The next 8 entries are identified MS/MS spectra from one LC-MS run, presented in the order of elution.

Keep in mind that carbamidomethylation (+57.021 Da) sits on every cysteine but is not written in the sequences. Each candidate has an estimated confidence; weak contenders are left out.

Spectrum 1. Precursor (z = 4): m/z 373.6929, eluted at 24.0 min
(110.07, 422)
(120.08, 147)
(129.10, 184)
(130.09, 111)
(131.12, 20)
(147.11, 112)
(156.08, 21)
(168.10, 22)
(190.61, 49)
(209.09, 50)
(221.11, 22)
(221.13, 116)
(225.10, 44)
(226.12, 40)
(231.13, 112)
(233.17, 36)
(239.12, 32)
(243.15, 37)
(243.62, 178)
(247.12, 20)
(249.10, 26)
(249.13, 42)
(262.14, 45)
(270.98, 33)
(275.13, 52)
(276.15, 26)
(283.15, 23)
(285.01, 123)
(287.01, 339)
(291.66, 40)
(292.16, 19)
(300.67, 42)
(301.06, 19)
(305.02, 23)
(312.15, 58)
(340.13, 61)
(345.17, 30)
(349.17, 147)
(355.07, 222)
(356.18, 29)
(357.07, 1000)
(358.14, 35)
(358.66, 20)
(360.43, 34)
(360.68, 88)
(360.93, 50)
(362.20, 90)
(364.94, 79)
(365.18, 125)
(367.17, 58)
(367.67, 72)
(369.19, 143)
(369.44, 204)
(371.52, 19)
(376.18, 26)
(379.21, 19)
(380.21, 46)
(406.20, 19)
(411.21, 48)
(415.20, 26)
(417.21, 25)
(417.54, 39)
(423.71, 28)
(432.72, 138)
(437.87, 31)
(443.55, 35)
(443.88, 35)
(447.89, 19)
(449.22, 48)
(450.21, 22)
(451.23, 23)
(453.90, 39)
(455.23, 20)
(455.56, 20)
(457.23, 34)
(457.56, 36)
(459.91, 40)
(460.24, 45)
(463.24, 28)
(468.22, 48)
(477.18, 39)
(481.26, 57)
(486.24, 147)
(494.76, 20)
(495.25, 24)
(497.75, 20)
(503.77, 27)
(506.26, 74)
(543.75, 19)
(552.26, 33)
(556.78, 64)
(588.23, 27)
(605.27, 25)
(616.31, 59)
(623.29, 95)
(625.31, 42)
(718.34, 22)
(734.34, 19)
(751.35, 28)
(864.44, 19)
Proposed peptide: NKHTFLQHHSDK, 0.99
Cleavages seen: 11 of 11
Residues the ladder does not order: none
Identified fragments:
mz,ion
147.11,y1+
262.14,y2+
349.17,y3+
486.24,y4+
243.62,y4++
623.29,y5+
312.15,y5++
751.35,y6+
376.18,y6++
864.44,y7+
432.72,y7++
506.26,y8++
556.78,y9++
371.52,y9+++
625.31,y10++
417.21,y10+++
459.91,y11+++
243.15,b2+
380.21,b3+
190.61,b3++
481.26,b4+
503.77,b8++
449.22,b11+++
129.10,y1-H2O+
130.09,y1-NH3+
468.22,y4-H2O+
367.17,y6-H2O++
367.67,y6-NH3++
423.71,y7-H2O++
616.31,y10-H2O++
226.12,b2-NH3+
362.20,b3-H2O+
494.76,b8-H2O++
495.25,b8-NH3++
369.19,parent-H2O++++
369.44,parent-NH3++++
221.11,HT-H2O internal
221.13,TF-CO internal
225.10,HS internal
239.12,HT internal
249.13,TF internal
275.13,HH internal
340.13,HSD internal
379.21,LQH internal
477.18,HHSD internal
110.07,immonium H
120.08,immonium F
417.54,y10+++ iso1
460.24,y11+++ iso1

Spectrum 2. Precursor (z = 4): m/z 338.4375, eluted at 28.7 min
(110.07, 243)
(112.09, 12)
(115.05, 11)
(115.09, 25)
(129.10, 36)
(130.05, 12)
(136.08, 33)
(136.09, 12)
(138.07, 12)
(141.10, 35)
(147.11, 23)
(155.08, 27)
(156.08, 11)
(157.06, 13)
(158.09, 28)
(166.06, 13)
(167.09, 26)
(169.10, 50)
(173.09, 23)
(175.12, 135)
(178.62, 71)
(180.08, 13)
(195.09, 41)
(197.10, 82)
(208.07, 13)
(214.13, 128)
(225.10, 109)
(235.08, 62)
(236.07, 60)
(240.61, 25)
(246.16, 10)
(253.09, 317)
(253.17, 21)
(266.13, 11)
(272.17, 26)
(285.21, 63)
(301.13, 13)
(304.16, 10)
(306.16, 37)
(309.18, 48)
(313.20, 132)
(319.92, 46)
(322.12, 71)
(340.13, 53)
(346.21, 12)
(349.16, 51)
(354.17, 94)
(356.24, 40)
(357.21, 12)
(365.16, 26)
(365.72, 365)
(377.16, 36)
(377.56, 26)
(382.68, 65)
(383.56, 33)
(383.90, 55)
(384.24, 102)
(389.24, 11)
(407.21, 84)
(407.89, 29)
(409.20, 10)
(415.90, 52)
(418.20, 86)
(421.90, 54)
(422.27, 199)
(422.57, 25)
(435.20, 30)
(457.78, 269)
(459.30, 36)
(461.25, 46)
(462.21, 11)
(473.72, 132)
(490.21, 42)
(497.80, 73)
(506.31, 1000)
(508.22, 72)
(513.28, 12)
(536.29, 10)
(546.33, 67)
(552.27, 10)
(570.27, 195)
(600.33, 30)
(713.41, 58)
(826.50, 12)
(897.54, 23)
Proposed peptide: SDHPAILRSQAR, 0.99
Cleavages seen: 10 of 11
Residues the ladder does not order: S9-Q10
Identified fragments:
mz,ion
175.12,y1+
246.16,y2+
461.25,y4+
309.18,y5++
365.72,y6++
422.27,y7++
457.78,y8++
506.31,y9++
383.56,y10+++
421.90,y11+++
340.13,b3+
508.22,b5+
158.09,y1-NH3+
600.33,y5-NH3+
713.41,y6-NH3+
357.21,y6-NH3++
826.50,y7-NH3+
897.54,y8-NH3+
497.80,y9-NH3++
322.12,b3-H2O+
490.21,b5-H2O+
141.10,PA-CO internal
169.10,PA internal
225.10,DH-CO internal
253.09,DH internal
306.16,HPA internal
110.07,immonium H
112.09,immonium R-NH3

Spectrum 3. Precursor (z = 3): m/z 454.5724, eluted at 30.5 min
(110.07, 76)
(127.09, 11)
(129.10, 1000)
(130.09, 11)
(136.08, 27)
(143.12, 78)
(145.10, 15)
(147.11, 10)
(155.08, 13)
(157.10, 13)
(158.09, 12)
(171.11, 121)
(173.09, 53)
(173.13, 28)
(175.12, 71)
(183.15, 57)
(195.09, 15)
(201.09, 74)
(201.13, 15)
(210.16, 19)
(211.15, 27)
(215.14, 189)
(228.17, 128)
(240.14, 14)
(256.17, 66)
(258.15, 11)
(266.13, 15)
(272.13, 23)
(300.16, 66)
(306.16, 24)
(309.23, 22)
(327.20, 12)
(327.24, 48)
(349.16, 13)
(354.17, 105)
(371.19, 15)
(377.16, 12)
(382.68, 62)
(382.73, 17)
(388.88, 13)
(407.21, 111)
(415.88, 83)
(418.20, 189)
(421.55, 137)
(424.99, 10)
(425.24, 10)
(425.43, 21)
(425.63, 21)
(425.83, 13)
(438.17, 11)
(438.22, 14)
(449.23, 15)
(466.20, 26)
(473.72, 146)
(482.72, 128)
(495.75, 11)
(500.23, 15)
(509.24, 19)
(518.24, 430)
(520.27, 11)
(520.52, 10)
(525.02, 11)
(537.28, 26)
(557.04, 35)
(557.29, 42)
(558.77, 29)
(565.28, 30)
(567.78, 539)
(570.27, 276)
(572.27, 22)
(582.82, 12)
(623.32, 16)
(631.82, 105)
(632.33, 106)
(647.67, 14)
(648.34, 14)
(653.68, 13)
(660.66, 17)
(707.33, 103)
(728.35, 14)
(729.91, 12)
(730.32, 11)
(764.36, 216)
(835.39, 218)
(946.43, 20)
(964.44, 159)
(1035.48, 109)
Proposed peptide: VKVAEAGHYTMR, 0.99
Cleavages seen: 11 of 11
Residues the ladder does not order: none
Identified fragments:
mz,ion
175.12,y1+
306.16,y2+
407.21,y3+
570.27,y4+
707.33,y5+
354.17,y5++
764.36,y6+
382.68,y6++
835.39,y7+
418.20,y7++
964.44,y8+
482.72,y8++
1035.48,y9+
518.24,y9++
567.78,y10++
631.82,y11++
421.55,y11+++
228.17,b2+
327.24,b3+
158.09,y1-NH3+
946.43,y8-H2O+
473.72,y8-H2O++
509.24,y9-H2O++
558.77,y10-H2O++
623.32,y11-NH3++
210.16,b2-H2O+
211.15,b2-NH3+
309.23,b3-H2O+
520.27,b10-NH3++
143.12,VA-CO internal
171.11,VA internal
173.09,AE-CO internal
195.09,GH internal
201.09,AE internal
266.13,AGH internal
272.13,AEA internal
300.16,VAE internal
371.19,VAEA internal
110.07,immonium H
136.08,immonium Y
632.33,y11++ iso1

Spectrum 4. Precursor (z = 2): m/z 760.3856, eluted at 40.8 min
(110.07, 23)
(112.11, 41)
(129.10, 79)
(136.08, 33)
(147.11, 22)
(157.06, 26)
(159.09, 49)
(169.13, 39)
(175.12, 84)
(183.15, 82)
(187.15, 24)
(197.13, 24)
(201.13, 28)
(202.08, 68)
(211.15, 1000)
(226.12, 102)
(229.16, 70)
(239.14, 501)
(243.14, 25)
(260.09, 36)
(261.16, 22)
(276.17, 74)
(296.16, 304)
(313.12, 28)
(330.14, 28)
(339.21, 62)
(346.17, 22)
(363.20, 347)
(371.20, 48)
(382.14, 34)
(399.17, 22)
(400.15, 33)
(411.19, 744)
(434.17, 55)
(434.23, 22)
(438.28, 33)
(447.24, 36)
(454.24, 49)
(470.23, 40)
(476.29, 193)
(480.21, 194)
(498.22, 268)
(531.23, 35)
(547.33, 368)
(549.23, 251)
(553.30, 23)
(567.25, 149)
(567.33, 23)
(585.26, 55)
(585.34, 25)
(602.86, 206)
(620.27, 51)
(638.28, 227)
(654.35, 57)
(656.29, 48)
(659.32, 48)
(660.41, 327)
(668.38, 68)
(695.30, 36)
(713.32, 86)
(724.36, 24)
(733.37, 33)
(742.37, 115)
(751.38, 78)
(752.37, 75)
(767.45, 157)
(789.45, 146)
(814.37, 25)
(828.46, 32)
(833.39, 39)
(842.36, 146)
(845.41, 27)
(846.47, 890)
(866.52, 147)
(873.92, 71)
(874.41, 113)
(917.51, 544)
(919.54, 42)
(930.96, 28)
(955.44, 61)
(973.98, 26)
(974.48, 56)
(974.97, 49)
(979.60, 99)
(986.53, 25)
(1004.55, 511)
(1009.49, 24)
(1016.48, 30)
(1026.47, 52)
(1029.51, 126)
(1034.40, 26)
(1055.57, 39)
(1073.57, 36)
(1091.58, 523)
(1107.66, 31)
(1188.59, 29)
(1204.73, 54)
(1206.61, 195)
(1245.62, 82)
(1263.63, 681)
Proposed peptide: (+42.01)-TLGDSSAGEIALSTR, 0.99
Cleavages seen: 13 of 14
Residues the ladder does not order: T1-L2
Identified fragments:
mz,ion
175.12,y1+
276.17,y2+
363.20,y3+
476.29,y4+
547.33,y5+
660.41,y6+
789.45,y7+
846.47,y8+
917.51,y9+
1004.55,y10+
1091.58,y11+
1206.61,y12+
1263.63,y13+
346.17,y3-NH3+
828.46,y8-H2O+
986.53,y10-H2O+
1073.57,y11-H2O+
1188.59,y12-H2O+
1245.62,y13-H2O+
239.14,b2-H2O+
296.16,b3-H2O+
411.19,b4-H2O+
498.22,b5-H2O+
585.26,b6-H2O+
656.29,b7-H2O+
713.32,b8-H2O+
842.36,b9-H2O+
955.44,b10-H2O+
229.16,a2+
751.38,parent-H2O++
201.13,LS internal
243.14,EI internal
260.09,GDS internal
371.20,AGEI internal

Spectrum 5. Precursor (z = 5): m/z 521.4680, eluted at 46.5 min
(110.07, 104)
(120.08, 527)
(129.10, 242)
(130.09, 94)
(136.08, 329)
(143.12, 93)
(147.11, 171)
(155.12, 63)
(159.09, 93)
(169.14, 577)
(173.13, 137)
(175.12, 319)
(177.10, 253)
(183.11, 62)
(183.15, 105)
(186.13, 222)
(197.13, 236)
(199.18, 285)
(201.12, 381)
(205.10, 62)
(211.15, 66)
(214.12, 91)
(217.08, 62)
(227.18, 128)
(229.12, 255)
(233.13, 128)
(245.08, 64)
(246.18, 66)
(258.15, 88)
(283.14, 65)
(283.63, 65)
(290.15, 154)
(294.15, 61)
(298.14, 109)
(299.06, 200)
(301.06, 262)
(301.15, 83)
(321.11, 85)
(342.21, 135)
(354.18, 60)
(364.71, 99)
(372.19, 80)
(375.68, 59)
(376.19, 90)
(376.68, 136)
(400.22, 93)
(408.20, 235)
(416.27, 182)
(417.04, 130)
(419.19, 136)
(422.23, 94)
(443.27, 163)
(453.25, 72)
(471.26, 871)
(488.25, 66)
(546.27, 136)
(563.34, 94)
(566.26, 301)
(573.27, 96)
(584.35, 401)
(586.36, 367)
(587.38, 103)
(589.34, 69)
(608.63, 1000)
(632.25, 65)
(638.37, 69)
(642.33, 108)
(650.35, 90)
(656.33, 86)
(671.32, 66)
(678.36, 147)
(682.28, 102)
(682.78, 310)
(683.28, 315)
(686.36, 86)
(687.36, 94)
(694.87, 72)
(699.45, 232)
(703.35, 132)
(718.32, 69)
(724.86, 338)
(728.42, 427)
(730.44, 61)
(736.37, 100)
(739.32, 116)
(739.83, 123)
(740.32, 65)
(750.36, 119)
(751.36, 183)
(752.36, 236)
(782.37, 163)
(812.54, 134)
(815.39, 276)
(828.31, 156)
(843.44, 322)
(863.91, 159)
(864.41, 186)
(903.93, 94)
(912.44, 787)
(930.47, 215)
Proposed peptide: KGDVALPVPYDHQRGFSGIFEDR, 0.99
Cleavages seen: 16 of 22
Residues the ladder does not order: K1-G2, P7-V8, Q13-S17
Identified fragments:
mz,ion
175.12,y1+
290.15,y2+
419.19,y3+
566.26,y4+
283.63,y4++
736.37,y6+
656.33,y11++
724.86,y12++
782.37,y13++
863.91,y14++
912.44,y15++
608.63,y15+++
186.13,b2+
301.15,b3+
400.22,b4+
471.26,b5+
584.35,b6+
642.33,b18+++
903.93,y15-NH3++
283.14,b3-H2O+
453.25,b5-H2O+
443.27,a5+
258.15,SGI internal
422.23,HQR internal
110.07,immonium H
120.08,immonium F
136.08,immonium Y
864.41,y14++ iso1

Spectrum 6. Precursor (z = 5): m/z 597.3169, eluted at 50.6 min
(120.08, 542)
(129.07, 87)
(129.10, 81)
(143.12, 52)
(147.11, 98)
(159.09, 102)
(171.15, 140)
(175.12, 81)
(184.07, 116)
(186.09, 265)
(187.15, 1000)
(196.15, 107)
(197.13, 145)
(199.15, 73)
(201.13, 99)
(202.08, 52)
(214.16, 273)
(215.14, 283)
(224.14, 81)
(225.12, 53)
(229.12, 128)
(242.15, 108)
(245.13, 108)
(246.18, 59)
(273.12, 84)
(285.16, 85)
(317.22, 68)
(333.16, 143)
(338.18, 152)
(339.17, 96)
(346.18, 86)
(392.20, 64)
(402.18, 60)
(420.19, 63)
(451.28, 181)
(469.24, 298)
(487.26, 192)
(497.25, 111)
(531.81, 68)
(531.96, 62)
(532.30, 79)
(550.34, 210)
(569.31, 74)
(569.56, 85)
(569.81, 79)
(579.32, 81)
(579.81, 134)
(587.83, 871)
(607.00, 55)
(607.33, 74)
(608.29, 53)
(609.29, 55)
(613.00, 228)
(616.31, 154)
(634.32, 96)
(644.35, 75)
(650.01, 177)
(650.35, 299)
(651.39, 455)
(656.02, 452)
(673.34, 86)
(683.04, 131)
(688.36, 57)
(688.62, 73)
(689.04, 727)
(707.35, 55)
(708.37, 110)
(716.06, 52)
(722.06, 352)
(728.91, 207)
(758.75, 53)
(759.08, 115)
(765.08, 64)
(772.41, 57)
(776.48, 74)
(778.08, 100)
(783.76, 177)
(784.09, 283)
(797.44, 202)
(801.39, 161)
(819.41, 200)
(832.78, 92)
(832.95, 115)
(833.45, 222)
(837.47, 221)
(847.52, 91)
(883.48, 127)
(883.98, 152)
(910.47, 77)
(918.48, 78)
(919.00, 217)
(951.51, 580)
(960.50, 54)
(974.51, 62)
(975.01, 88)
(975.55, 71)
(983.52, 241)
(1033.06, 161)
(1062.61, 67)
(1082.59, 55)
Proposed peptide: TLGSGAFGQVVEATAHGLSHSQATMKVAVK, 0.99
Cleavages seen: 17 of 29
Residues the ladder does not order: T1-L2, G3-A6, G8-Q9, G17-H20, S21-Q22, T24-V27
Identified fragments:
mz,ion
147.11,y1+
246.18,y2+
317.22,y3+
776.48,y7+
847.52,y8+
1062.61,y10+
531.81,y10++
728.91,y14++
797.44,y15++
531.96,y15+++
832.95,y16++
883.48,y17++
919.00,y18++
613.00,y18+++
983.52,y19++
656.02,y19+++
1033.06,y20++
689.04,y20+++
1082.59,y21++
722.06,y21+++
783.76,y23+++
832.78,y24+++
215.14,b2+
487.26,b6+
634.32,b7+
819.41,b9+
918.48,b10+
129.10,y1-H2O+
974.51,y19-H2O++
975.01,y19-NH3++
197.13,b2-H2O+
469.24,b6-H2O+
616.31,b7-H2O+
673.34,b8-H2O+
801.39,b9-H2O+
187.15,a2+
129.07,GA internal
171.15,VV-CO internal
184.07,GSG-H2O internal
186.09,GQ internal
199.15,VV internal
201.13,LS internal
202.08,GSG internal
229.12,VE internal
285.16,GQV internal
333.16,FGQ internal
338.18,LSH internal
120.08,immonium F
784.09,y23+++ iso1
833.45,y16++ iso1
883.98,y17++ iso1

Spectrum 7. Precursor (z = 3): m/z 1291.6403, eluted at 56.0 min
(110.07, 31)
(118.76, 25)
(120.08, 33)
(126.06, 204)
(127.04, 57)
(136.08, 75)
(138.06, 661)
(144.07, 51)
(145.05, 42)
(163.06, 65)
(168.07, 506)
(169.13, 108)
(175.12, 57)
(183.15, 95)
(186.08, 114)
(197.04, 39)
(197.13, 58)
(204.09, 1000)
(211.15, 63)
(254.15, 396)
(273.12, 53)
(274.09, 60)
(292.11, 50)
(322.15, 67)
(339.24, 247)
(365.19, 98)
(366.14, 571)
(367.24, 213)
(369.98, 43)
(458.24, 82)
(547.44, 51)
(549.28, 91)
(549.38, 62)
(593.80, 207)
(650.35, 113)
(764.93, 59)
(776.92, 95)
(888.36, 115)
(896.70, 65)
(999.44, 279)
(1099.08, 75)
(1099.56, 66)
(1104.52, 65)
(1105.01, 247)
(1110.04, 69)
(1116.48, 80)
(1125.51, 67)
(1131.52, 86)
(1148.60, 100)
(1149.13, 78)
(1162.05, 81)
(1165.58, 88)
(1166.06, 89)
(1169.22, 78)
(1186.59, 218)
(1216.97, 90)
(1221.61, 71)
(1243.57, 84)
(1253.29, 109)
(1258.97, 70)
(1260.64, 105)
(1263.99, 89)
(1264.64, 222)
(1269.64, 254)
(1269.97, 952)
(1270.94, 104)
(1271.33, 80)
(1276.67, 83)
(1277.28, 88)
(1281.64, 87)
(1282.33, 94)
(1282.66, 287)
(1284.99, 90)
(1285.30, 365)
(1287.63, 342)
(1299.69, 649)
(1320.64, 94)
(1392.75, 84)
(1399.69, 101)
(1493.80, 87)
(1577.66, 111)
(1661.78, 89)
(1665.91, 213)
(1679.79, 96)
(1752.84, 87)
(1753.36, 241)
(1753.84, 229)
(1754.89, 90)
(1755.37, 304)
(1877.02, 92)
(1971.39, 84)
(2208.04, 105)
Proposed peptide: RPPSAELYSNALPVGLPLPSHVSLTGESDGGYMDMSK, 0.90
Cleavages seen: 8 of 36
Residues the ladder does not order: R1-A11, P13-G15, P17-L18, P19-V22, S23-D29, G30-D34, M35-K37
Identified fragments:
mz,ion
365.19,y3+
888.36,y8+
1577.66,y15+
999.44,y19++
2208.04,y21+
1104.52,y21++
1287.63,y25++
1186.59,b11+
593.80,b11++
1299.69,b12+
650.35,b12++
776.92,b15++
1665.91,b16+
1754.89,b34++
1752.84,y34-H2O++
1753.36,y34-NH3++
549.28,b10-H2O++
1282.66,b12-NH3+
254.15,PVG internal
273.12,SNA internal
322.15,PSH internal
367.24,LPVG internal
110.07,immonium H
136.08,immonium Y

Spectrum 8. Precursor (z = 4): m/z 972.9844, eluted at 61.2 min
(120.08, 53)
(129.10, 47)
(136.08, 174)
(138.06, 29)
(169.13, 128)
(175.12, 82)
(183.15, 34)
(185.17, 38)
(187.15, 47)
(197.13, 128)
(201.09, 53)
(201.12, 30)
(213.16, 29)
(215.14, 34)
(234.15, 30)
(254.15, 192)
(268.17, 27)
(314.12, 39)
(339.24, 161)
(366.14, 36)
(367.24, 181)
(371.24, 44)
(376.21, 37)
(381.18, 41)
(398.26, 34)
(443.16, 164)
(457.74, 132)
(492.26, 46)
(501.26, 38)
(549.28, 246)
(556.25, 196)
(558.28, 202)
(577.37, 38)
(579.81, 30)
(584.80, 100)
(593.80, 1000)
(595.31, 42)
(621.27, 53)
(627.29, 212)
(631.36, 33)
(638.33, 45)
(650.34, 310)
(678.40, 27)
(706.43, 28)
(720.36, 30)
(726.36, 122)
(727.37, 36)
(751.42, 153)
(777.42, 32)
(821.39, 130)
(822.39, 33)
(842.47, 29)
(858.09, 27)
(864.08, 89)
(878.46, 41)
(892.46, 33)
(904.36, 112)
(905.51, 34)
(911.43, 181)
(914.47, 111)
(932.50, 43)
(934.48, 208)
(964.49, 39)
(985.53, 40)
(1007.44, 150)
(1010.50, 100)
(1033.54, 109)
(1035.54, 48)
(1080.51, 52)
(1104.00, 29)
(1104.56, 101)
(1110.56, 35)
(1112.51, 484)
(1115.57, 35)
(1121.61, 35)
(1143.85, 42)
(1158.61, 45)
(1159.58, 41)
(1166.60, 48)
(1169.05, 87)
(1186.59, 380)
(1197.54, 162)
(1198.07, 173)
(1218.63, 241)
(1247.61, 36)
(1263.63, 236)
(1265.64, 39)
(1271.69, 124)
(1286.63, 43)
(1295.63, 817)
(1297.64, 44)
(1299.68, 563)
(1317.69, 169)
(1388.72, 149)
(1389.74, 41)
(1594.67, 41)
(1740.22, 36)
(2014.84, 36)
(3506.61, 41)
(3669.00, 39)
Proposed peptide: RPPSAELYSNALPVGLPLPSHVSLTGESDGGYMDM(+15.99)SK, 0.85
Cleavages seen: 14 of 36
Residues the ladder does not order: R1-E6, P13-V14, P17-L18, P19-D29, G30-D34, S36-K37
Identified fragments:
mz,ion
234.15,y2+
381.18,y3+
904.36,y8+
1007.44,y19++
1112.51,y21++
1169.05,y22++
1197.54,y23++
1295.63,y25++
864.08,y25+++
638.33,b6+
751.42,b7+
376.21,b7++
914.47,b8+
457.74,b8++
501.26,b9++
1115.57,b10+
558.28,b10++
1186.59,b11+
593.80,b11++
1299.68,b12+
650.34,b12++
129.10,y1-H2O+
1080.51,y21-CH4SO++
1104.00,y21-NH3++
1286.63,y25-H2O++
492.26,b5-NH3+
549.28,b10-H2O++
584.80,b11-H2O++
1271.69,a12+
169.13,PV-CO internal
187.15,LT-CO internal
197.13,PV internal
201.09,AE internal
201.12,SL internal
215.14,LT internal
254.15,PVG internal
268.17,GLP internal
367.24,LPVG internal
577.37,PVGLPL internal
595.31,PPSAEL internal
631.36,PLPSHV internal
136.08,immonium Y

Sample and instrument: The sample comes from Homo sapiens. enzyme=trypsin. The technique used to fragment the peptides was HCD.